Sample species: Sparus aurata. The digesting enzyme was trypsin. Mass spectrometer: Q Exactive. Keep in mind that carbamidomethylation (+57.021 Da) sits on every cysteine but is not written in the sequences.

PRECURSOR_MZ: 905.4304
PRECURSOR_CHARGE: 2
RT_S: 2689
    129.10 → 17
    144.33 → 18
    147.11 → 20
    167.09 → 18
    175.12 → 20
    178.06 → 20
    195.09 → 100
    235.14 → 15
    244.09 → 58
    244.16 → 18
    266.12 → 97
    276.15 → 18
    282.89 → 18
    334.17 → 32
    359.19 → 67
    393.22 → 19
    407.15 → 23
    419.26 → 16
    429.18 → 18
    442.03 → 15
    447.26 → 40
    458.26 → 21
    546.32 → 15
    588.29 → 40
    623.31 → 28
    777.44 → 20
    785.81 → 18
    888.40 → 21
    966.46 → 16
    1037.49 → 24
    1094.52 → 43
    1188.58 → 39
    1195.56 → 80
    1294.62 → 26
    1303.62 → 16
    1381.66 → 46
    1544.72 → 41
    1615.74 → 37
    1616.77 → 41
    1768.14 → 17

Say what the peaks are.
175.12  y1 +R
966.46  y8
1037.49  y9 +A
1094.52  y10 +G
1195.56  y11 +T
1294.62  y12 +V
1381.66  y13 +S
1544.72  y14 +Y
1615.74  y15 +A
195.09  b2 +GH
266.12  b3 +A
429.18  b4 +Y
167.09  a2

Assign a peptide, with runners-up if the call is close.
GHAYSVTGAETVNYQGR (almost certain)

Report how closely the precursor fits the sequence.
The deviation from the calculated m/z of 905.4294 is +1.1 ppm.

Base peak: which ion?
Peak at m/z 195.09, assigned b2: the first 2 residues (GH), charge 1+.

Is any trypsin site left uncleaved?
None were missed.